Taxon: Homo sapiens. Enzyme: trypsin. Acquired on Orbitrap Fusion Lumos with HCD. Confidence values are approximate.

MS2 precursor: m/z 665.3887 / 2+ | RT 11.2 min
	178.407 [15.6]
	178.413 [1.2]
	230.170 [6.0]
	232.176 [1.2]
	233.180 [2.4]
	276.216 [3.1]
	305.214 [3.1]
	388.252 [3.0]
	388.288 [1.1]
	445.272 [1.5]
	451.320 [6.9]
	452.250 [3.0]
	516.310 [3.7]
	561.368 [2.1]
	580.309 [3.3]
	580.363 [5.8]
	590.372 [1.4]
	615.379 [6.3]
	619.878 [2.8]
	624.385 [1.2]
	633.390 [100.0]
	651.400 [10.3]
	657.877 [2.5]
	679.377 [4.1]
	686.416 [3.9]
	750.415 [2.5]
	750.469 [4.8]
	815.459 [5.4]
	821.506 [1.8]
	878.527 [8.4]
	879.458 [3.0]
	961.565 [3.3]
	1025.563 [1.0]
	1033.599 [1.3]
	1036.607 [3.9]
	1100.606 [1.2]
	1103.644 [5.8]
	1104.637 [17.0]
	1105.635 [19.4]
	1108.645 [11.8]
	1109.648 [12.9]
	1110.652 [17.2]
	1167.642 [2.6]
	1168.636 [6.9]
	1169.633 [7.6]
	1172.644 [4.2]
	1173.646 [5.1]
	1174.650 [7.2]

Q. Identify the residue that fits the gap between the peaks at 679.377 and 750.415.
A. The residue matching the gap of 71.038 is alanine (A), residue mass 71.037.

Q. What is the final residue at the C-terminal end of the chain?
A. Lysine [K].

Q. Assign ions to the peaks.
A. y3-H2O = 633.390 | y3 = 651.400 | y6 = 878.527 | y1 = 451.320 | b4-CH4SO = 615.379 | y2 = 580.363 | b6-CH4SO = 815.459 | y4 = 750.469 | b4 = 679.377 | b5-CH4SO = 686.416 | b3-CH4SO = 516.310 | b3 = 580.309 | whole tag = 305.214 | b6 = 879.458 | b1 = 452.250 | b5 = 750.415 | y5 = 821.506 | b2-CH4SO = 445.272

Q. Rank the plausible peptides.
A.
#1 (tmtpro)-M(ox)GAVAEK(tmtpro)	99%

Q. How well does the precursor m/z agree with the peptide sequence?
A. Theoretical m/z = 665.3882, thus error = +0.7 ppm.

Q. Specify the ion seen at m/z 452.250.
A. m/z 452.250 is labelled b1, which refers to the first residue (M), charge 1+.